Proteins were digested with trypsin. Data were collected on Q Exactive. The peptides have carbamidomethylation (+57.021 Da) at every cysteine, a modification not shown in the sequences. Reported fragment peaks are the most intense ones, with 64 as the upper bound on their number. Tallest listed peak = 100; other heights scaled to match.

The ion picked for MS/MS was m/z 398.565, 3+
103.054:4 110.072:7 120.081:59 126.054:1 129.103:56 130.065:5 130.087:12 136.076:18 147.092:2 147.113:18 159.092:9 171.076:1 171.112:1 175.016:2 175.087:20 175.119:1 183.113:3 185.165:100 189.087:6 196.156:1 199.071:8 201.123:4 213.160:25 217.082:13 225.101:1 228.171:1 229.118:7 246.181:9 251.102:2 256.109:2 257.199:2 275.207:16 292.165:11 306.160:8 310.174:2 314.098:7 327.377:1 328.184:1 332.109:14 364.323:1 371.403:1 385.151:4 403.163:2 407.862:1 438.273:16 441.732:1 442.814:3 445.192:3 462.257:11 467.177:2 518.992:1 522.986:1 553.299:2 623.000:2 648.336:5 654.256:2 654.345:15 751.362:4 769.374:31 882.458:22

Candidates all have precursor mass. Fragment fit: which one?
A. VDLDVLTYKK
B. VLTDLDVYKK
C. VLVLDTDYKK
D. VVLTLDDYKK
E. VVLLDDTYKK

Choice C (VLVLDTDYKK). Ion types: b and y; matched: 4 for A, 4 for B, 9 for C, 6 for D and 7 for E.

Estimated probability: 99%
Interpreted peaks: {"147.113": "y1", "275.207": "y2", "438.273": "y3", "553.299": "y4", "654.345": "y5", "769.374": "y6", "882.458": "y7", "441.732": "y7++", "213.160": "b2", "129.103": "y1-H2O", "130.087": "y1-NH3", "257.199": "y2-H2O", "751.362": "y6-H2O", "185.165": "a2", "189.087": "internal DT-CO", "199.071": "internal DT-H2O", "201.123": "internal LD-CO", "217.082": "internal DT", "229.118": "internal LD", "292.165": "internal YK", "314.098": "internal DTD-H2O", "332.109": "internal DTD", "445.192": "internal LDTD", "136.076": "immonium Y"}